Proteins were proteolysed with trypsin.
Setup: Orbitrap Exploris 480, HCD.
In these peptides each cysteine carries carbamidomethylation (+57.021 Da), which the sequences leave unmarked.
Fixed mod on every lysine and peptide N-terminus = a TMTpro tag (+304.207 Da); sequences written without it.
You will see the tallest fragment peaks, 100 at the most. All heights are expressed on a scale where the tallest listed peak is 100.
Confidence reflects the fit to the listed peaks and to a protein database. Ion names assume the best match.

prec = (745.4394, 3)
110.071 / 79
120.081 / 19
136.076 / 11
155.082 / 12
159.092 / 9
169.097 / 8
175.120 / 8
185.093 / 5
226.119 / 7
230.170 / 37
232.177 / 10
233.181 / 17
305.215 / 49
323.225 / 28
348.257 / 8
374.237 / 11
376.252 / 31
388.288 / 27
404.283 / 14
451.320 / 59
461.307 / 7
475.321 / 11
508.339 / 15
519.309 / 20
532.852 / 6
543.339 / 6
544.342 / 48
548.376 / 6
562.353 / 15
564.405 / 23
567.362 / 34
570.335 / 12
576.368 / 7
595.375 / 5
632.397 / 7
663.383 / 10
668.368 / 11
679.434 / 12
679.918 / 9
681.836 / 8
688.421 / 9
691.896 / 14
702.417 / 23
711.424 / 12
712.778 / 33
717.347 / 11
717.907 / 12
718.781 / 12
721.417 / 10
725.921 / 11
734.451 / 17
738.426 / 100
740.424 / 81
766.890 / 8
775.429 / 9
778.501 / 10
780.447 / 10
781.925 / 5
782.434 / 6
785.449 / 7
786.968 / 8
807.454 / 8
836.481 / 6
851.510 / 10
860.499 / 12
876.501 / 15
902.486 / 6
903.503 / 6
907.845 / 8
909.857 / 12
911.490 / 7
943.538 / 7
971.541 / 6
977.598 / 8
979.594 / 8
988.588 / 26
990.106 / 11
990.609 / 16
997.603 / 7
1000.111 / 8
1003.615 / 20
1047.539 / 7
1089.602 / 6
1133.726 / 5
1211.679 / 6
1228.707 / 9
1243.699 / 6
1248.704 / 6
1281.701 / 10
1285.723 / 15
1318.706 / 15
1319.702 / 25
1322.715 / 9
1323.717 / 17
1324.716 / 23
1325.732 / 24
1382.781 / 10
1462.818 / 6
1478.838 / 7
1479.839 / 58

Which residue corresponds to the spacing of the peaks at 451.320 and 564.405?
The spacing comes out at 113.085. That corresponds to leucine or isoleucine (L/I), residue mass 113.084.

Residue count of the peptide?
Number of residues: 11.

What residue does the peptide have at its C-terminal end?
Lysine, i.e. K.

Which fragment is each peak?
451.32 (y1) | 564.41 (y2) | 679.43 (y3) | 778.50 (y4) | 1003.62 (y6) | 404.28 (b1) | 519.31 (b2) | 632.40 (b3) | 532.85 (b4 2+) | 1133.73 (b5-H3PO4) | 567.36 (b5-H3PO4 2+) | 679.92 (b7-H3PO4 2+) | 786.97 (b9-H3PO4 2+) | 712.78 (precursor-H3PO4 3+) | 305.22 (intact tag)

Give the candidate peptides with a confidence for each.
VDLKS[Phospho]PQVDIK (0.99)

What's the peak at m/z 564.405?
The identity of the m/z 564.405 peak is y2: the last 2 residues (IK), charge 1+.

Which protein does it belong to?
Protein AHNAK2 (AHNAK2, Q8IVF2), residues 3404 to 3414.

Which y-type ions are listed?
y1, y2, y3, y4 and y6.

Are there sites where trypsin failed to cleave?
1, after K4.